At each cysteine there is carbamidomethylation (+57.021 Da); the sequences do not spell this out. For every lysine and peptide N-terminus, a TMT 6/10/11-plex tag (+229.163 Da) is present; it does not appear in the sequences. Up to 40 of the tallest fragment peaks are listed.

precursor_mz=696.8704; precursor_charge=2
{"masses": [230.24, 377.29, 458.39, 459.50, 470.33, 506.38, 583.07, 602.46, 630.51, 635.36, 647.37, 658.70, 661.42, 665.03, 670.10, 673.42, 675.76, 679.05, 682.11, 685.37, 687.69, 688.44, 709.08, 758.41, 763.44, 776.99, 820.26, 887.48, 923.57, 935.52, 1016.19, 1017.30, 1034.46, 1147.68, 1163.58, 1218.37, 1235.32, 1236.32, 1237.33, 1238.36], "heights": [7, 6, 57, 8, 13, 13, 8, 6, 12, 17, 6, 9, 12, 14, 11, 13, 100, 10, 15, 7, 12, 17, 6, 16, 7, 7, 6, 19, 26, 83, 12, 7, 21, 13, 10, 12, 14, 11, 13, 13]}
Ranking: {"FEEGQDVLAR": "98%"}
Mods: only the fixed ones
Molecular formula: C58[13C]4H98N15[15N]O20
Precursor error: +1.0 ppm
Matched intensity: 41%
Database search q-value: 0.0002
Organism: Homo sapiens
Order taken from the database: G4-Q5, A9-R10
Fragment matches:
y4	458.39
y7 +GQD	758.41
y8 +E	887.48
b1 +F	377.29
b2 +E	506.38
b3 +E	635.36
b5 +GQ	820.26
b6 +D	935.52
b7 +V	1034.46
b8 +L	1147.68
precursor-H2O²⁺	687.69
y4 iso1	459.50

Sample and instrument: Material from Homo sapiens was analysed. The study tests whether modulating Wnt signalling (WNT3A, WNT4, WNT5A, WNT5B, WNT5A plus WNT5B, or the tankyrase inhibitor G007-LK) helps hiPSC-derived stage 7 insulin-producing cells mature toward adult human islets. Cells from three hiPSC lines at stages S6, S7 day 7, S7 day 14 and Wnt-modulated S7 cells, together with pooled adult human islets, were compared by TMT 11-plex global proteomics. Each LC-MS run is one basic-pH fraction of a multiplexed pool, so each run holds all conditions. Sample conditions: run type: fraction series; material: hiPSC-derived pancreatic endocrine cells and adult pancreatic islets (mixed in TMT pool); extract: basic pH reversed-phase peptide fraction. Proteins were proteolysed with trypsin. The mass spectrometer used was Orbitrap Fusion, with CID as the fragmentation method. MS2 resolution: low (0.5 m/z tolerance).